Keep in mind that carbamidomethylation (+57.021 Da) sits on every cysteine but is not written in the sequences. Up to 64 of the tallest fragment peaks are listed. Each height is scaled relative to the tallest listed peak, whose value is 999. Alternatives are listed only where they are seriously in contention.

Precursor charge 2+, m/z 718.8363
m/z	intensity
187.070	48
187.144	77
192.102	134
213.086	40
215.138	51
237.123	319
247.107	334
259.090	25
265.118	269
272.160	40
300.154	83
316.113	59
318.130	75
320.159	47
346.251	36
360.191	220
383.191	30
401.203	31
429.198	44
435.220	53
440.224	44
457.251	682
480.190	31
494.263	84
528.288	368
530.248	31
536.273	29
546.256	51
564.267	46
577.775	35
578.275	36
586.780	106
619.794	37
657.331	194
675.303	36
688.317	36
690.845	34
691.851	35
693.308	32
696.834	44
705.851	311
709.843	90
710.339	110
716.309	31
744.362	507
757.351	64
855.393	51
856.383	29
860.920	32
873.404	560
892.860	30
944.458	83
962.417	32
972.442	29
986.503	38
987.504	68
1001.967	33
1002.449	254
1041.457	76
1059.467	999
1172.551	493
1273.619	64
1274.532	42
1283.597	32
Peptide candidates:
- YTLGEESEAPGQR [99%]
Elemental formula: C60H93N17O24
Theoretical neutral mass: 1435.6579 Da
Precursor error: +0.1 ppm
Cleavages seen: 8 of 12
Protein match: Eukaryotic translation initiation factor 4 gamma 1 (EIF4G1, Q04637)
Observed mass: 1435.658 Da
Order not fixed by the main ion series: Y1-T2, P10-R13
Fragment ions: 187.070 int GE | 187.144 int TL-CO | 215.138 int TL | 237.123 a2+ | 247.107 b2-H2O+ | 259.090 int EE | 265.118 b2+ | 272.160 int TLG | 300.154 int LGE | 316.113 int GEE | 360.191 b3-H2O+ | 401.203 int TLGE | 429.198 int LGEE | 435.220 b4+ | 440.224 y4-NH3+ | 457.251 y4+ | 528.288 y5+ | 536.273 a5+ | 546.256 b5-H2O+ | 564.267 b5+ | 577.775 y11-H2O++ | 578.275 y11-H2O++ isotope | 586.780 y11++ | 657.331 y6+ | 675.303 b6-H2O+ | 693.308 b6+ | 744.362 y7+ | 855.393 y8-H2O+ | 856.383 y8-NH3+ | 873.404 y8+ | 962.417 b9-H2O+ | 1002.449 y9+ | 1041.457 y10-H2O+ | 1059.467 y10+ | 1172.551 y11+

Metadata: The sample was sourced from Homo sapiens. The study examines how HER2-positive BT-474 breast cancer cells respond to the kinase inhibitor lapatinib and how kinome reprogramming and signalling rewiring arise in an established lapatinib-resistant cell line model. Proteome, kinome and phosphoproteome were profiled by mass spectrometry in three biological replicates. Conditions of this sample: strain: BT-474; material: cultured breast cancer cells; extract: full proteome, hydrophilic strong anion exchange fractionation; fraction: 19. Fragmentation type: HCD.